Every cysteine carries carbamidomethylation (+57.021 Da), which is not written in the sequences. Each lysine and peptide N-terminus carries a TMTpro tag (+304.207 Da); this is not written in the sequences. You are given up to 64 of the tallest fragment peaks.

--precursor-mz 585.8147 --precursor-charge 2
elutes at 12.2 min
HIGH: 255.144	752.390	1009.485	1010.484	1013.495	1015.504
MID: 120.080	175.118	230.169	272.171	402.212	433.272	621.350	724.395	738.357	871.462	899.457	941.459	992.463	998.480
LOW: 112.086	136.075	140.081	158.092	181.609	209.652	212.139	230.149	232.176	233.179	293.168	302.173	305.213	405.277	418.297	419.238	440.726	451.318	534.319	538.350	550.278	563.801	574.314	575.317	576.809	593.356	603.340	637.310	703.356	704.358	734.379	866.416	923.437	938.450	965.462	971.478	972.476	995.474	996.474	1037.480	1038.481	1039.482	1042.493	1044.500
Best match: QTSMFPR (confidence 99%)
Chemical formula: C45[13C]7H84N12[15N]2O14S; Theoretical neutral mass: 1169.6188 Da; Share of listed intensity explained: 36%; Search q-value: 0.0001; Protein match: Aspartate--tRNA ligase, cytoplasmic (DARS1, P14868); Protein positions: 488-494; Protein's organism: Homo sapiens; Observed mass: 1169.615 Da; Stretches of unproven order: none
Fragment annotation:
  112.09 imm. R-NH3
  120.08 imm. F
  158.09 y1-NH3
  175.12 y1
  255.14 y2-NH3
  272.17 y2
  305.21 cleaved tag
  402.21 y3-NH3
  405.28 a1
  419.24 y3
  433.27 b1
  534.32 b2
  550.28 y4
  576.81 prec-H2O²⁺
  593.36 a3
  603.34 b3-H2O
  621.35 b3
  637.31 y5
  724.40 a4
  734.38 b4-H2O
  738.36 y6
  752.39 b4
  871.46 a5
  899.46 b5

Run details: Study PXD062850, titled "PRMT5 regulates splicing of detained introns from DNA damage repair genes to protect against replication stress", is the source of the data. Origin (species): Homo sapiens. Experimental condition: material: Merkel cell carcinoma cells. Cleavage enzyme: trypsin. The mass spectrometer used was Orbitrap Eclipse, with HCD as the fragmentation method.